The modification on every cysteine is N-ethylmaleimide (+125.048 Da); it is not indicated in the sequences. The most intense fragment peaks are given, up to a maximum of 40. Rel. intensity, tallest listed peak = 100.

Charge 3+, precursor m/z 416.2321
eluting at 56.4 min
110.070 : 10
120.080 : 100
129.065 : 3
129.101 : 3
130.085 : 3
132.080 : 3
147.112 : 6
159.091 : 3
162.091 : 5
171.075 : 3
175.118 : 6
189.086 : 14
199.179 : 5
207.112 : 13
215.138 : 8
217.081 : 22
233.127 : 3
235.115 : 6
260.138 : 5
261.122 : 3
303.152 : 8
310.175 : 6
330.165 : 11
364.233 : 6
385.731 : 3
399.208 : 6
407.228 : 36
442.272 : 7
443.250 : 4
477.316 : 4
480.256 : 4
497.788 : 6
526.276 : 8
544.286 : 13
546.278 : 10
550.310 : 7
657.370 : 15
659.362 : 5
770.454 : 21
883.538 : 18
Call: FSELLIHPYK
Probability: 99%
Alternatives: none
Modified residues: none; Molecular formula: C61H91N13O15; Error: -1.0 ppm; Intensity explained: 81%; Neutral mass: 1245.674 Da; Order taken from the database: S2-E3
Annotation:
110.070 : 10 = H immonium
120.080 : 100 = F immonium
129.065 : 3 = ?
129.101 : 3 = y1-H2O
130.085 : 3 = y1-NH3
132.080 : 3 = ?
147.112 : 6 = y1
159.091 : 3 = ?
162.091 : 5 = ?
171.075 : 3 = ?
175.118 : 6 = ?
189.086 : 14 = int. SE-CO
199.179 : 5 = ?
207.112 : 13 = a2
215.138 : 8 = ?
217.081 : 22 = int. SE
233.127 : 3 = int. PY-CO
235.115 : 6 = ?
260.138 : 5 = ?
261.122 : 3 = int. PY
303.152 : 8 = ?
310.175 : 6 = y2
330.165 : 11 = int. SEL
364.233 : 6 = int. LIH
385.731 : 3 = y6²⁺
399.208 : 6 = ?
407.228 : 36 = y3
442.272 : 7 = y7²⁺
443.250 : 4 = int. SELL
477.316 : 4 = int. LLIH
480.256 : 4 = ?
497.788 : 6 = y8-H2O²⁺
526.276 : 8 = y4-H2O
544.286 : 13 = y4
546.278 : 10 = ?
550.310 : 7 = y9²⁺
657.370 : 15 = y5
659.362 : 5 = ?
770.454 : 21 = y6
883.538 : 18 = y7

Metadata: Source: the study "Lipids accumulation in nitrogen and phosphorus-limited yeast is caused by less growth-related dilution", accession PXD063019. The study covers Yarrowia lipolytica and Rhodotorula toruloides. Sample conditions: strain: IFO0880; material: cells; method: label-free data-dependent acquisition, Orbitrap Fusion Lumos. Protein digestion was performed with trypsin. The technique used to fragment the peptides was HCD.